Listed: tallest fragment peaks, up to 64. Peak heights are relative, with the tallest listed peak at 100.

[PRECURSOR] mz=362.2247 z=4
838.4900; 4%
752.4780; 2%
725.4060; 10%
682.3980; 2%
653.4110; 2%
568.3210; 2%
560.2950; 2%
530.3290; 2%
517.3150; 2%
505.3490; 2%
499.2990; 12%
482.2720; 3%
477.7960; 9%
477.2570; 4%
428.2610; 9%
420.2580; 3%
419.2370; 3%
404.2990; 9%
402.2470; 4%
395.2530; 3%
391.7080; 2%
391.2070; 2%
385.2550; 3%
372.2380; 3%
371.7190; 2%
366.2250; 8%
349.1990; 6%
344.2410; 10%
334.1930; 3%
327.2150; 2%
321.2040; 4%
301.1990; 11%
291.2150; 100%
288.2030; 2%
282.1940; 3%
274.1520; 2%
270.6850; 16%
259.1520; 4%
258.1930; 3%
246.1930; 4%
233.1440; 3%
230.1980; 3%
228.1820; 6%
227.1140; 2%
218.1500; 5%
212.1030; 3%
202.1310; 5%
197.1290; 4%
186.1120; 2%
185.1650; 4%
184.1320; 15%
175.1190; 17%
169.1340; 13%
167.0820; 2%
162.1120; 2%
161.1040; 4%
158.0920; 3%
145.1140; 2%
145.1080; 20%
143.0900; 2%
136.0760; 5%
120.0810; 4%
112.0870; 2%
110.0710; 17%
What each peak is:
- 145.11: whole tag
- 175.12: y1
- 110.07: imm(H)
- 499.30: y4
- 725.41: y6-17
- 428.26: y7^2+
- 477.80: y8^2+
- 838.49: y7-17
- 402.25: y3
- 482.27: y4-17
- 158.09: y1-17
- 258.19: b1
- 230.20: a1
- 395.25: b2
- 112.09: imm(R-17)
- 288.20: y2
- 371.72: y6^2+
- 517.32: y9-18^2+
Candidate peptides:
1. [+144.1021]-LHPVLSRPNLR: confident, 99%
Mods: an iTRAQ 4-plex tag on the N-terminus
Matched intensity: 29%
Protein match: Choline dehydrogenase, mitochondrial (Chdh, Q8BJ64)
Taxon: Mus musculus
Measured neutral mass: 1444.870 Da

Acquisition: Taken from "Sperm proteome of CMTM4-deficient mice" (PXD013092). Species sampled: Mus musculus. The sample: material: sperm; itraq mix: Cmtm4 knockout and wild type. Digestion of the proteins employed trypsin. Acquisition was done on Q Exactive.